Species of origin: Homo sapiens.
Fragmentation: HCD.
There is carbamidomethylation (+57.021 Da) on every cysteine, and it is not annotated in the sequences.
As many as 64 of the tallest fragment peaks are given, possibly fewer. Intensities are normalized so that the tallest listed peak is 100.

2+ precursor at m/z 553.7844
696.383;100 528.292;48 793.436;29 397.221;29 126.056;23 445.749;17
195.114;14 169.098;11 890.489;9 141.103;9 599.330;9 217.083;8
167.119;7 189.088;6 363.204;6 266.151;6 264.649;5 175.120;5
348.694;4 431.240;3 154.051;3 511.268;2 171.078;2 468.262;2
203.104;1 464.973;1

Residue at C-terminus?
R, arginine.

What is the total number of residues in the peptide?
The peptide is 11 residues long.

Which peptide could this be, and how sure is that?
SEPPPAPGAQR - 99%

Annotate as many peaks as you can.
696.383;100 [y7] 528.292;48 [y5] 793.436;29 [y8] 397.221;29 [y8++] 126.056;23 [?] 445.749;17 [y9++]
195.114;14 [internal PP] 169.098;11 [internal PA] 890.489;9 [y9] 141.103;9 [internal PA-CO] 599.330;9 [y6] 217.083;8 [b2]
167.119;7 [internal PP-CO] 189.088;6 [a2] 363.204;6 [internal PPPA] 266.151;6 [internal PPA] 264.649;5 [y5++] 175.120;5 [y1]
348.694;4 [y7++] 431.240;3 [y4] 154.051;3 [?] 511.268;2 [y5-NH3] 171.078;2 [?] 468.262;2 [?]
203.104;1 [?] 464.973;1 [?]

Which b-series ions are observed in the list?
b2.